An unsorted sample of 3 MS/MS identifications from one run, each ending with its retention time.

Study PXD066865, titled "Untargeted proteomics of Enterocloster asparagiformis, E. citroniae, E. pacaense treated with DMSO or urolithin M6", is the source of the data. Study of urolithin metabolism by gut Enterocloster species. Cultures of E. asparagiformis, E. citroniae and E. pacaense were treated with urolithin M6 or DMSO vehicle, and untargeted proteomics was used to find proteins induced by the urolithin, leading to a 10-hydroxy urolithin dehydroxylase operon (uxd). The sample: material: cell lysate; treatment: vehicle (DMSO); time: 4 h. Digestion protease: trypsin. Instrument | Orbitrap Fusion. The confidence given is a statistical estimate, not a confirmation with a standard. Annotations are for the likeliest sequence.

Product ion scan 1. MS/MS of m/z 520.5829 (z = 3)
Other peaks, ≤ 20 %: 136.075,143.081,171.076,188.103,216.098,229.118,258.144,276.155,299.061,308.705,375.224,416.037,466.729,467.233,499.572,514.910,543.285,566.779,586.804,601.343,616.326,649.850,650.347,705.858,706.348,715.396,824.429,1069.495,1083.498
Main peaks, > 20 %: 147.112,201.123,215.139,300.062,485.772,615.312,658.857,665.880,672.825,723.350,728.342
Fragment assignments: 147.112 = y1 +K, 276.155 = y2 +E, 375.224 = y3 +V, 485.772 = y7++, 543.285 = y8++ +D, 586.804 = y9++ +S, 615.312 = y10++ +G, 672.825 = y11++ +D, 723.350 = y12++ +T, 216.098 = b2 +NT, 258.144 = y2-H2O, 188.103 = a2, 514.910 = p-NH3+++, 201.123 = int. VE-CO, 229.118 = int. VE, 136.075 = imm. Y
Possible sequences:
- NTDGSDYRYLVEK (secure)
tR = 69.4 min

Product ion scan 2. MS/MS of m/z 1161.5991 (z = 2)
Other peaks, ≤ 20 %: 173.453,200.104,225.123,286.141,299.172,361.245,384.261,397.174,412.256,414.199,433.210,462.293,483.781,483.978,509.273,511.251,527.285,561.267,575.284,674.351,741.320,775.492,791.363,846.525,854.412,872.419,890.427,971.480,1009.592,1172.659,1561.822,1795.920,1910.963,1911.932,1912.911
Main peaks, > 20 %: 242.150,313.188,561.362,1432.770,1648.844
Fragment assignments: 361.245 = y3 +LTK, 462.293 = y4 +T, 561.362 = y5 +V, 775.492 = y7 +TI, 846.525 = y8 +A, 1009.592 = y9 +Y, 1172.659 = y10 +Y, 1432.770 = y12 +PY, 1561.822 = y13 +E, 1648.844 = y14 +S, 1795.920 = y15 +F, 1910.963 = y16 +D, 242.150 = b2 +LQ, 313.188 = b3 +A, 412.256 = b4 +V, 527.285 = b5 +D, 674.351 = b6 +F, 890.427 = b8 +SE, 225.123 = b2-NH3, 509.273 = b5-H2O, 872.419 = b8-H2O, 384.261 = a4, 200.104 = int. QA, 286.141 = int. AVD, 299.172 = int. QAV, 414.199 = int. QAVD, 433.210 = int. AVDF
Possible sequences:
- LQAVDFSEPYYYATIVTLTK (secure)
tR = 146.9 min

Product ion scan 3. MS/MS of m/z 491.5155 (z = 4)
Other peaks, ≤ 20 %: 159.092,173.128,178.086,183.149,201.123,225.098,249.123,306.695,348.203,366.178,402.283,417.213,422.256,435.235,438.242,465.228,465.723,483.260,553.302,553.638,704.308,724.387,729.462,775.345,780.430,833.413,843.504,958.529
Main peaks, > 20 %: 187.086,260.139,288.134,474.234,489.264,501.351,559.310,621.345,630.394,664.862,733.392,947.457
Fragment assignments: 402.283 = y3 +VRK, 501.351 = y4 +V, 630.394 = y5 +E, 729.462 = y6 +V, 843.504 = y7 +N, 422.256 = y7++, 958.529 = y8 +D, 621.345 = y11++ +PSV, 664.862 = y12++ +S, 733.392 = y13++ +H, 489.264 = y13+++, 559.310 = y15+++ +PL, 288.134 = b2 +TW, 306.695 = y5-H2O++, 724.387 = y13-H2O++, 260.139 = a2, 225.098 = int. HS, 348.203 = int. PLH, 435.235 = int. PLHS, 159.092 = imm. W
Possible sequences:
- TWPLHSPSVDNVEVVRK (secure)
tR = 80.9 min